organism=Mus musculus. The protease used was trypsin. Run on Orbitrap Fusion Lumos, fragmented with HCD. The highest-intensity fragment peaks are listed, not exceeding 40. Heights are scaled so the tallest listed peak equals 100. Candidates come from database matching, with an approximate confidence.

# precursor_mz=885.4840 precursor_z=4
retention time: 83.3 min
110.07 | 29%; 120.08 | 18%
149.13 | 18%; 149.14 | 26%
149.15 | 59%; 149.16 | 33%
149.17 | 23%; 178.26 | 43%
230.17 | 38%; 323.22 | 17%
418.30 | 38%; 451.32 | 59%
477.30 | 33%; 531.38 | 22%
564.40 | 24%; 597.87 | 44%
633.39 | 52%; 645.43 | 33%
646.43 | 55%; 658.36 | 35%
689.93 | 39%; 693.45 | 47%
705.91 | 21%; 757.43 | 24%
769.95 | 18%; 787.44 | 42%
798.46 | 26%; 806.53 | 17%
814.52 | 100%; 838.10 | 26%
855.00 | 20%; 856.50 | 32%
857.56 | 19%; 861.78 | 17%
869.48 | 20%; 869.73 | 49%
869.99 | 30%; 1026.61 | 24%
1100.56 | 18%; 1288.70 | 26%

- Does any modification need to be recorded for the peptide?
  Yes. Present: a TMTpro tag on the N-terminus, a TMTpro tag on K2, carbamidomethylation on C8, carbamidomethylation on C12, oxidation on M18 and a TMTpro tag on K23.

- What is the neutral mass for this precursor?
  By the relation M = (m/z − 1.00728) × 4, M is 3537.907 Da.

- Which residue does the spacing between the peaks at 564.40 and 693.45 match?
  Delta = 129.05; match: glutamate (E) (residue mass 129.04).

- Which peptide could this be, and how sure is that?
  (tmtpro)-TK(tmtpro)DLQAIC(cam)GLSC(cam)DELSSM(ox)VLELK(tmtpro) (secure)

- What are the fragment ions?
  451.32 = y1, 477.30 = b3 2+, 564.40 = y2, 597.87 = b5 2+, 633.39 = b6 2+, 689.93 = b7 2+, 693.45 = y3, 769.95 = b8 2+, 798.46 = b9 2+, 806.53 = y4, 855.00 = b10 2+, 869.48 = prec-CH4SO 4+, 869.73 = prec-CH4SO 4+ iso1, 869.99 = prec-CH4SO 4+ iso2, 1100.56 = b14 2+

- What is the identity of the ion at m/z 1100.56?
  The peak at m/z 1100.56 is assigned to b14 2+, which represents the first 14 residues (TKDLQAICGLSCDE), charge 2+.

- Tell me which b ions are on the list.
  b3, b5, b6, b7, b8, b9, b10 and b14.